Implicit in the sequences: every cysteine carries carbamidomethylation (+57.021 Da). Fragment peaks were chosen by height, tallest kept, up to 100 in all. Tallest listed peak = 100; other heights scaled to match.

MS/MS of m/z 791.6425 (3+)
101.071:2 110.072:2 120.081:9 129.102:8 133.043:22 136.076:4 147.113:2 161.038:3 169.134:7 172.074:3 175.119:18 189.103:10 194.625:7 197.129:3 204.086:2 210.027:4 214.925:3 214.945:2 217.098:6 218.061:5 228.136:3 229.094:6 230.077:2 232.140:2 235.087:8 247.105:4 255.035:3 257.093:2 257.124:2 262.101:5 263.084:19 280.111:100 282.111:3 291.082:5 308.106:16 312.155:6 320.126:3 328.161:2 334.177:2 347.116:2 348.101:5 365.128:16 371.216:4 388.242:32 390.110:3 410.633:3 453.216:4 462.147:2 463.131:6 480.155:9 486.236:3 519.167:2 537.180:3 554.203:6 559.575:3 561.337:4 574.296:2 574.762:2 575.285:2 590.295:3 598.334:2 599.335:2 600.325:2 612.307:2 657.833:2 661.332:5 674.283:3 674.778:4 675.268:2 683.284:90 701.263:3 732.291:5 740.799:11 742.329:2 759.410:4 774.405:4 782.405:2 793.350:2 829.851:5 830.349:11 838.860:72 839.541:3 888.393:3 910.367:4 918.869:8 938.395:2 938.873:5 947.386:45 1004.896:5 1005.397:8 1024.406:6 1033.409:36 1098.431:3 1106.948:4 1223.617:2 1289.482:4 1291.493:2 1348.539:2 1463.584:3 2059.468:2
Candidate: CFGDGCPVN(+0.98)GCNECEIDGRR
Estimated confidence: 99%
Lower-ranked matches: none close
Calculated mass: 2371.9038 Da
Precursor error: +0.8 ppm
Intensity explained: 75%
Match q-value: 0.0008
Precursor neutral mass: 2371.906 Da
Stretches of unproven order: P7-V8, G10-C11, N12-E13, C14-D17, G18-R19
What each peak is: {"y1": 175.119, "y3": 388.242, "y3^2+": 194.625, "y7^2+": 453.216, "y9^2+": 574.762, "y11^2+": 683.284, "y12^2+": 740.799, "y14^2+": 838.860, "y15^2+": 918.869, "y16^2+": 947.386, "y17^2+": 1004.896, "y18^2+": 1033.409, "y19^2+": 1106.948, "b2": 308.106, "b3": 365.128, "b4": 480.155, "b5": 537.180, "y3-17": 371.216, "y4-17": 486.236, "y7-17": 888.393, "y11-17": 1348.539, "y11-18^2+": 674.283, "y11-17^2+": 674.778, "y12-17^2+": 732.291, "y14-18^2+": 829.851, "y14-17^2+": 830.349, "y15-17^2+": 910.367, "y16-17^2+": 938.873, "y18-18^2+": 1024.406, "y19-17^2+": 1098.431, "b3-18": 347.116, "b4-18": 462.147, "b5-18": 519.167, "a1": 133.043, "a2": 280.111, "int PV-28": 169.134, "int PV": 197.129, "int GC": 218.061, "int GDG": 230.077, "int PVN(+0.98)": 312.155, "int FGD": 320.126, "int GDGC": 390.110, "immonium F": 120.081, "y17^2+ isotope": 1005.397}

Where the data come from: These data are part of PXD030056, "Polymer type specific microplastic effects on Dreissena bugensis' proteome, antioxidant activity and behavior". Taxon: Dreissena rostriformis bugensis. Recorded for this sample: material: digestive gland. The protein sample was treated with trypsin for digestion. The measurements were made on Q Exactive HF-X.